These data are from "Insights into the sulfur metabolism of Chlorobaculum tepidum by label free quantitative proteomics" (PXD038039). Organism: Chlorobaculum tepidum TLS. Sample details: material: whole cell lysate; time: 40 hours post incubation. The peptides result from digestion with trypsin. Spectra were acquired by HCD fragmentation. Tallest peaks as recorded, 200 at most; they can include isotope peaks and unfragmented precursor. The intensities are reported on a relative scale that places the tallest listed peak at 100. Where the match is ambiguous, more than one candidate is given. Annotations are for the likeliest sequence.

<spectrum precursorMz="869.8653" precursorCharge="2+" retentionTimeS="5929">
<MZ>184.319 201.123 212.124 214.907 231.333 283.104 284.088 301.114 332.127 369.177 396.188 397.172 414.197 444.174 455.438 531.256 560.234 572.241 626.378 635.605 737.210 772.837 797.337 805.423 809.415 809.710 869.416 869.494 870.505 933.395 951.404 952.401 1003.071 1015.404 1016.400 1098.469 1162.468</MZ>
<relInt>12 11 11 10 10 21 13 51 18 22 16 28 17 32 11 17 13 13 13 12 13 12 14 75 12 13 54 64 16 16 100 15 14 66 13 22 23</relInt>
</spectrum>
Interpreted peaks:
mz,ion
572.241,y4
1015.404,y9
1162.468,y10
301.114,b3
414.197,b4
951.404,y9-CH4SO
1098.469,y10-CH4SO
283.104,b3-H2O
284.088,b3-NH3
396.188,b4-H2O
397.172,b4-NH3
560.234,b5-NH3
444.174,PGSSD internal
952.401,y9-CH4SO isotope
1016.400,y9 isotope
Assignment: QGDLYFPGSSDYM[Oxidation]DK
P(correct): 90%
Modified residues: oxidation on M13; Cleavages seen: 5 of 14; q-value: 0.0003; Protein match: ABC transporter, periplasmic substrate-binding protein (CT0670, Q8KEL8); Position in protein: 75-89; Protein's organism: Chlorobaculum tepidum; Neutral mass: 1737.716 Da